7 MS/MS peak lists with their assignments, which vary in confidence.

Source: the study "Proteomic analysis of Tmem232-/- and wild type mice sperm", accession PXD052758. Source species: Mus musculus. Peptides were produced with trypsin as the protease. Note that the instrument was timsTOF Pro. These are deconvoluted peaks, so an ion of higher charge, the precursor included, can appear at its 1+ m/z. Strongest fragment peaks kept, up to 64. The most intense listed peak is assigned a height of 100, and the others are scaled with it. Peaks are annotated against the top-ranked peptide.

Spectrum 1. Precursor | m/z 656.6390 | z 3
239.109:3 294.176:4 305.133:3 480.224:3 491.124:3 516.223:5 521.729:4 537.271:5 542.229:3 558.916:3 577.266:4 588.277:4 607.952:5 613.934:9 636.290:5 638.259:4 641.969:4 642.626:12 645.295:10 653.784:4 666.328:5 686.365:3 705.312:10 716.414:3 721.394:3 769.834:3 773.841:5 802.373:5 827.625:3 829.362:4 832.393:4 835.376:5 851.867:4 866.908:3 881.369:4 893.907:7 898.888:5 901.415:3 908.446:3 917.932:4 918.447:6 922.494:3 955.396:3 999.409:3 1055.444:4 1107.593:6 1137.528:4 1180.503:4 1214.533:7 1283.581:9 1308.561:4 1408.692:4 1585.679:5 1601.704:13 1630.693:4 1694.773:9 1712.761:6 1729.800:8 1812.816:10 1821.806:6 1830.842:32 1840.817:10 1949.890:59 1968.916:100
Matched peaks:
y2: 294.176
y14: 1729.800
y15: 1830.842
b5: 537.271
b6: 666.328
b8: 908.446
b13^2: 773.841
b15: 1821.806
y8-H2O^2: 521.729
y14-NH3: 1712.761
y15-H2O: 1812.816
b14-NH3^2: 829.362
Match: HTQAVEELTEQLEQFK and a calcium ion in place of two protons (+37.947 Da), position not fixed by the fragments (prob. 0.90)
Observed mass: 1966.895 Da

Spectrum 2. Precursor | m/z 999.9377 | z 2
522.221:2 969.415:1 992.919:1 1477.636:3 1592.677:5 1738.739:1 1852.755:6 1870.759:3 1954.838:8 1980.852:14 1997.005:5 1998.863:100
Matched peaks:
y4: 522.221
y14: 1738.739
b12: 1477.636
b13: 1592.677
b15: 1852.755
prec: 1998.863
Match: YPIEHGIITNWDDMEK with a potassium ion in place of a proton (+37.956 Da) (unlocalised) (prob. 0.40)
Observed mass: 1997.861 Da

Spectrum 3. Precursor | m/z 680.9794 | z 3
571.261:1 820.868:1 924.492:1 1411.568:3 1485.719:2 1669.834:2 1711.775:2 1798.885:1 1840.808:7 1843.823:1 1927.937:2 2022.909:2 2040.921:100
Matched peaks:
y14^2: 820.868
y15: 1711.775
y15^3: 571.261
y16: 1840.808
b12: 1411.568
prec: 2040.921
Match: SLEADLMQLQEDLAAAER with a potassium ion in place of a proton (+37.956 Da) (unlocalised) (prob. 0.40)
Observed mass: 2039.916 Da

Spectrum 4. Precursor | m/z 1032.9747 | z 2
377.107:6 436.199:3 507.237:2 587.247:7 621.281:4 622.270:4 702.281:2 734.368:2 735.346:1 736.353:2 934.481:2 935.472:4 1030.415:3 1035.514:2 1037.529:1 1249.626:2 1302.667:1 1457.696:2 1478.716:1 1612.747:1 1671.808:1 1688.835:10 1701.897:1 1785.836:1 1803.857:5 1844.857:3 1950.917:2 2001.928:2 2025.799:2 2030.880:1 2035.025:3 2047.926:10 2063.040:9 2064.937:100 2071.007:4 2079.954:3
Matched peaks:
y4: 436.199
y5: 507.237
y6: 621.281
y7: 734.368
y9: 934.481
y10: 1035.514
y12: 1249.626
y14: 1478.716
y16: 1688.835
y17: 1803.857
y18: 1950.917
b3: 377.107
b5: 587.247
b9: 1030.415
y16-NH3: 1671.808
y17-H2O: 1785.836
prec: 2064.937
Match: NM(ox)DPLNDN(deam)VTSLLNASSDK (prob. 0.65) / NM(ox)DPLN(deam)DNVTSLLNASSDK (prob. 0.30)
Observed mass: 2063.935 Da

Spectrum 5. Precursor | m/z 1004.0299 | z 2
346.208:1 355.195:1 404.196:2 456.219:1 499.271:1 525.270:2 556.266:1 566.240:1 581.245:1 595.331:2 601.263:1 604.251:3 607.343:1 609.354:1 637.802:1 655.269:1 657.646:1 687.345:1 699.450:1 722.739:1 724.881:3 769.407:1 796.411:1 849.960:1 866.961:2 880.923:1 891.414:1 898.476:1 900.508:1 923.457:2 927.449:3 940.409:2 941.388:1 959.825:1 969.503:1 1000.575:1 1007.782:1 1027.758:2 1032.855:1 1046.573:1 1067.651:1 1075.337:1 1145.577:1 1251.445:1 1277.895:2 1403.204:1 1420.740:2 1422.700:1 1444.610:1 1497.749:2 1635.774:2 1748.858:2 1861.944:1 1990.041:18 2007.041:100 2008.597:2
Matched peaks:
y9: 1067.651
b3: 404.196
b8: 940.409
b12: 1422.700
y16-NH3: 1861.944
b5-H2O: 601.263
prec: 2007.041
Match: QFQSQLADLQQLPDILK + a sodium ion in place of a proton (+21.982 Da) (site open) (prob. 0.35)
Observed mass: 2006.045 Da

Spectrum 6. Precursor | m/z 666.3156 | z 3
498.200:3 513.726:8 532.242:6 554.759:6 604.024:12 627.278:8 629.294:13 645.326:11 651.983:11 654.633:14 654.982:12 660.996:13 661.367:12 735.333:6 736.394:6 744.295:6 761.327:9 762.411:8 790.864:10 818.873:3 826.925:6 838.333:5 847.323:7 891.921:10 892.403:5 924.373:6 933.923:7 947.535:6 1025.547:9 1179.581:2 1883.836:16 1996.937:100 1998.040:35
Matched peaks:
y4: 532.242
y5: 645.326
y15: 1883.836
b6: 761.327
y15-NH3^2: 933.923
Match: LTFVDFLTYDVLDQNR plus a calcium ion in place of two protons (+37.947 Da), site not determined (prob. 0.40)
Observed mass: 1995.925 Da

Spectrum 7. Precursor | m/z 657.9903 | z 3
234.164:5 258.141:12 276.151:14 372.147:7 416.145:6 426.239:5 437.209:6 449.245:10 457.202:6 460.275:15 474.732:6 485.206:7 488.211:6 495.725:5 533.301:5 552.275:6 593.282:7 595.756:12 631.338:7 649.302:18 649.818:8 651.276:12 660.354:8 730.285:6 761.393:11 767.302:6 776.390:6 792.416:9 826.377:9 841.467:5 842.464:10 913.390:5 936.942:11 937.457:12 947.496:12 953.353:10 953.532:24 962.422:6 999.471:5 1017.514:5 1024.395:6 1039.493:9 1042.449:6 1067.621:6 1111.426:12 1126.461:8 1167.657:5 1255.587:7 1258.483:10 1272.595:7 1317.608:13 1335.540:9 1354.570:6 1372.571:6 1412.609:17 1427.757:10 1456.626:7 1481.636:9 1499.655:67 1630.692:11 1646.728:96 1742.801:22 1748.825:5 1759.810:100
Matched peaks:
y2: 276.151
y4: 460.275
y6: 660.354
y7: 761.393
y10: 1017.514
y14: 1412.609
y15: 1499.655
y16: 1646.728
y17: 1759.810
y18^2: 936.942
y2-H2O: 258.141
y15-H2O: 1481.636
y17-NH3: 1742.801
b9-H2O: 937.457
Match: VLLFSDGNSQGATAEAIEK, carrying a sodium ion in place of a proton (+21.982 Da) at an undetermined site (prob. 0.90)
Observed mass: 1970.949 Da